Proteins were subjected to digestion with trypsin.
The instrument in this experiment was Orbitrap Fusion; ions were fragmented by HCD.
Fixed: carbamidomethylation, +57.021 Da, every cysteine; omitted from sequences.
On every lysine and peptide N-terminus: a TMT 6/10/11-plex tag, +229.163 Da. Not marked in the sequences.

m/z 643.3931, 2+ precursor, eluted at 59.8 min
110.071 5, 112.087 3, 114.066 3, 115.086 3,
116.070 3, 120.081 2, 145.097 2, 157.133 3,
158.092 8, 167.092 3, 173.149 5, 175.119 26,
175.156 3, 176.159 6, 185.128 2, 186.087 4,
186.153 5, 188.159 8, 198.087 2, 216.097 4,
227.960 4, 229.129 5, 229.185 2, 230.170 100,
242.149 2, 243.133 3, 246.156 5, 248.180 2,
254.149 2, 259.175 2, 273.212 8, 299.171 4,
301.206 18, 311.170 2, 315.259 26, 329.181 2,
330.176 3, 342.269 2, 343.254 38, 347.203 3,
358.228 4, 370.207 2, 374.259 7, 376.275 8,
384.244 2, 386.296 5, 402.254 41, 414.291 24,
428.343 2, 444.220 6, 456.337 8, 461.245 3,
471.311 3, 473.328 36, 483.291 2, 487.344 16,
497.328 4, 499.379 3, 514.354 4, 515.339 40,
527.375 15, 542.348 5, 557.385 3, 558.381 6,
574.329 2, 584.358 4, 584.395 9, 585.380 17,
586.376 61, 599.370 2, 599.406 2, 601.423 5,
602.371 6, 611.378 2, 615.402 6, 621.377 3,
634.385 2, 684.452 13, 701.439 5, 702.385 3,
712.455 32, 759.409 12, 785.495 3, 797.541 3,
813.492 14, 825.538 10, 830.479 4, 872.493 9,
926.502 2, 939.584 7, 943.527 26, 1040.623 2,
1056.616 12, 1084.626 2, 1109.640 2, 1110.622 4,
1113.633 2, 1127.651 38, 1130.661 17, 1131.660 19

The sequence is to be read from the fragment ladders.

With a charge of 2+, the precursor at m/z 643.3931 amounts to 1284.772 Da as a neutral molecule.

We read the y series from the C-terminus, starting from water plus a proton (19.018):
y1 175.119: +156.101 = R
y2 246.156: +71.037 = A
y3 347.203: +101.047 = T
y4 461.245: +114.042 = N
y5 574.329: +113.084 = L/I
y6 702.385: +128.056 = Q
y7 759.409: +57.024 = G
y8 872.493: +113.084 = L/I
y9 943.527: +71.034 = A
Final y -> MH+: 342.25 = L/I with the terminal +229.16

Take a proton (1.007) as the start and read the b series from the N-terminus:
b1 343.254: +342.247 = L/I with the terminal +229.16
b2 414.291: +71.037 = A
b3 527.375: +113.084 = L/I
b4 584.395: +57.020 = G
b5 712.455: +128.060 = Q
b6 825.538: +113.083 = L/I
b7 939.584: +114.046 = N
b8 1040.623: +101.039 = T
What is left from the last b ion to MH+ less water: 227.15 = a mass that would fit A + R, or L/I + N, or Q + V

The matching peptide is LALGQLNTAR; 1284.772 Da is its calculated mass. These steps cannot tell L from I.

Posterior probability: 99%
Peaks accounted for:
mz,ion
112.087,imm(R-NH3)
158.092,y1-NH3+
175.119,y1+
229.129,y2-NH3+
230.170,cleaved tag
242.149,internal ALG
246.156,y2+
299.171,internal LGQ
311.170,internal LNT-H2O
315.259,a1+
329.181,internal LNT
330.176,y3-NH3+
343.254,b1+
347.203,y3+
370.207,internal ALGQ
386.296,a2+
414.291,b2+
444.220,y4-NH3+
461.245,y4+
499.379,a3+
527.375,b3+
574.329,y5+
584.395,b4+
634.385,precursor-H2O++
702.385,y6+
712.455,b5+
759.409,y7+
797.541,a6+
825.538,b6+
872.493,y8+
926.502,y9-NH3+
939.584,b7+
943.527,y9+
1040.623,b8+